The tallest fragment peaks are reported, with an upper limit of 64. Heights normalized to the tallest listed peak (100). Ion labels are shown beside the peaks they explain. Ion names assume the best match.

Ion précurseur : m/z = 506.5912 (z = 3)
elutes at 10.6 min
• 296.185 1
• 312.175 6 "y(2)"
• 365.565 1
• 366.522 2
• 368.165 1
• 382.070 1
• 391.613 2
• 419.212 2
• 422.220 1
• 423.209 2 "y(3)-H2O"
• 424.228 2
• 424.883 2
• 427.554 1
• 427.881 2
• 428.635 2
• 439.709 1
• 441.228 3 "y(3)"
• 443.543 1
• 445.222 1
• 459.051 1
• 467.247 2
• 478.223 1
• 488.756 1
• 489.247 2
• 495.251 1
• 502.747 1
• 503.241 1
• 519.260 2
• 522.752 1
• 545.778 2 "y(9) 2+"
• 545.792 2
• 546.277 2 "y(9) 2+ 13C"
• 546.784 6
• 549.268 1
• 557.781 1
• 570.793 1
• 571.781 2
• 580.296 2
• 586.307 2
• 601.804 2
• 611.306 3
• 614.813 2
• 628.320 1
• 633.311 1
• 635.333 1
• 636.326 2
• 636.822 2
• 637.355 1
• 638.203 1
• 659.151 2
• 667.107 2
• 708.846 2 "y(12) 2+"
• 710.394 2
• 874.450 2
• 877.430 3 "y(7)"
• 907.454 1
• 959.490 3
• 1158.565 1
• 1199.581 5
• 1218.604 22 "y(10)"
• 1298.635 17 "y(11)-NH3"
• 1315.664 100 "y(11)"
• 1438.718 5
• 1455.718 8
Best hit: TTPQGRPTTHEHR (prob. 99%)
PTMs: none; Elemental formula: C62H100N24O21; Error: +1.5 ppm; Explained intensity: 60%; Bond coverage: 7 of 12; Measured neutral mass: 1516.752 Da

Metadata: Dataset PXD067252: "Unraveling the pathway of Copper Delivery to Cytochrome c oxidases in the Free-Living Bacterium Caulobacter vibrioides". Species of origin: Caulobacter vibrioides NA1000. The sample: strain: NA1000; material: whole cells. The sample was digested using trypsin. These spectra were measured on timsTOF Pro.